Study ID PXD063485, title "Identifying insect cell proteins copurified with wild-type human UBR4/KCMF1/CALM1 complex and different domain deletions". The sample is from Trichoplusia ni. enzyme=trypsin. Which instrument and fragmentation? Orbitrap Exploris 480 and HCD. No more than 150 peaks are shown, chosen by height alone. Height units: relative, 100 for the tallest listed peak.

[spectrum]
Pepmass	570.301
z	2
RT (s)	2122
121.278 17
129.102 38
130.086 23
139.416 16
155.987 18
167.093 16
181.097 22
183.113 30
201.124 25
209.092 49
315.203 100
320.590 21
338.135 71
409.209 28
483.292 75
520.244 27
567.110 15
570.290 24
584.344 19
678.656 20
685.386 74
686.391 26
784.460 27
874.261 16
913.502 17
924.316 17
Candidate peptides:
- EPEVTTPAPAK (99%)
Formula: C50H82N12O18; Calculated monoisotopic mass: 1138.5870 Da; Backbone bonds with an ion: 6 of 10; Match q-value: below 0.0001; Protein: Mortality factor 4-like protein 1 (LOC113503616, A0A7E5WM95); Position in protein: 132-142; Protein's organism: Trichoplusia ni; Residues whose order the peaks leave open: E1-P2, P7-A8, P9-K11
Peak identities: y3 315.203 | y5 483.292 | y6 584.344 | y7 685.386 | y8 784.460 | y9 913.502 | y1-H2O 129.102 | y1-NH3 130.086 | y2-NH3 201.124 | b2-H2O 209.092 | b3-H2O 338.135 | y7 isotope 686.391